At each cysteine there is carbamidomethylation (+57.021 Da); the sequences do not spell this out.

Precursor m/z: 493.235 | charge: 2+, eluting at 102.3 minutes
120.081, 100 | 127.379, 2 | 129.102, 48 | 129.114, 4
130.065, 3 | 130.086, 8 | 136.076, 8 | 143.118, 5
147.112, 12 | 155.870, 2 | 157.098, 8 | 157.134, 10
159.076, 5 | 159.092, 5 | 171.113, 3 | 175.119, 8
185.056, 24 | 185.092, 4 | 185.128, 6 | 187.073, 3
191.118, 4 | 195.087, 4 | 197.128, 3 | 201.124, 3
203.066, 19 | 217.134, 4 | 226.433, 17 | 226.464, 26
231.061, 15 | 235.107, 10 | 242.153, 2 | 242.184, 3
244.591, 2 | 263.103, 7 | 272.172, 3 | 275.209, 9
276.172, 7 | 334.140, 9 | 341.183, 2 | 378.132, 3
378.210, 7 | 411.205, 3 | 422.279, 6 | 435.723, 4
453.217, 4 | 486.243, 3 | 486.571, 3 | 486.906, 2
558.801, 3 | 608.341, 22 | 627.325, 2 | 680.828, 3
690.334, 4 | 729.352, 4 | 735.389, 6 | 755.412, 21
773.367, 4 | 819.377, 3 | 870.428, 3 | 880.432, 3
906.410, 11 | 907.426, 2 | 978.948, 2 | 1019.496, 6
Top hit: DDFDAFKK
How sure: firm
Mods: none
Matched intensity: 58%
Cleavages seen: 6 of 7
Protein: Collagen alpha-1(XIV) chain (COL14A1, Q05707)
Observed mass: 984.455 Da
Marked peaks: [(120.081, "imm. F"), (129.102, "y1-H2O"), (130.086, "y1-NH3"), (147.112, "y1"), (159.076, "DA-CO internal"), (187.073, "DA internal"), (203.066, "a2"), (231.061, "b2"), (235.107, "DF-CO internal"), (263.103, "DF internal"), (275.209, "y2"), (276.172, "FK internal"), (334.140, "FDA internal"), (378.132, "b3"), (378.210, "y6^2"), (422.279, "y3"), (435.723, "y7^2"), (608.341, "y5"), (755.412, "y6"), (870.428, "y7")]

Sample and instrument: Source organism: Homo sapiens. Experimental condition: material: decellularized placental extracellular matrix. Protease: trypsin. Acquisition instrument: Orbitrap Exploris 480.